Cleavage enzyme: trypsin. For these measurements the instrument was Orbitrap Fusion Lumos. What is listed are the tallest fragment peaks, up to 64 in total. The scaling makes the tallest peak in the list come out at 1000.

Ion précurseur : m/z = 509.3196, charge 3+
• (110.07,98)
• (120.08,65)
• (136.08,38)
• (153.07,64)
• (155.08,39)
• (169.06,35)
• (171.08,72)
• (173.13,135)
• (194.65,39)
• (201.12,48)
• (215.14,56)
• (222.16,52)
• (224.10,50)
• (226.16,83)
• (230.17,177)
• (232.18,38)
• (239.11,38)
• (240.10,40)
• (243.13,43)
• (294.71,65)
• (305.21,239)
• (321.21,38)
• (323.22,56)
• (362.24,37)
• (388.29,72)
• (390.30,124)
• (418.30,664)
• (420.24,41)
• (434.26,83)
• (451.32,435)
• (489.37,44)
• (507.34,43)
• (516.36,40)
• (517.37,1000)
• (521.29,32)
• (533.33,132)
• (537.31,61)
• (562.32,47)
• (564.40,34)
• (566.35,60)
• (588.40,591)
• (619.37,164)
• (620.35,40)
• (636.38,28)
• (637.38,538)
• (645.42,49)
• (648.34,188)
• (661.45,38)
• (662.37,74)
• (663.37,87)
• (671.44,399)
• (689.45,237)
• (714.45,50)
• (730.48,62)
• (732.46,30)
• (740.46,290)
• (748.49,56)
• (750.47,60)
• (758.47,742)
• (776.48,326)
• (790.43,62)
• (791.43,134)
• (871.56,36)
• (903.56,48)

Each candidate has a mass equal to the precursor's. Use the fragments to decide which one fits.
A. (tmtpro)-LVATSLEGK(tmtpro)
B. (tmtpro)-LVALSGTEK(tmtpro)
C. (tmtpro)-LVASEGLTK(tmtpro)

A
b and y ions matched: 9 for A, 5 for B and 5 for C.

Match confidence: 0.99
Peak identities: 173.13: int(SL-CO); 201.12: int(SL); 215.14: int(LE-CO); 226.16: y1++; 243.13: int(LE); 305.21: intact tag; 390.30: a1; 418.30: b1; 451.32: y1; 489.37: a2; 517.37: b2; 588.40: b3; 619.37: y3-H2O; 637.38: y3; 661.45: a4; 671.44: b4-H2O; 689.45: b4; 732.46: y4-H2O; 748.49: a5; 750.47: y4; 758.47: b5-H2O; 776.48: b5; 871.56: b6-H2O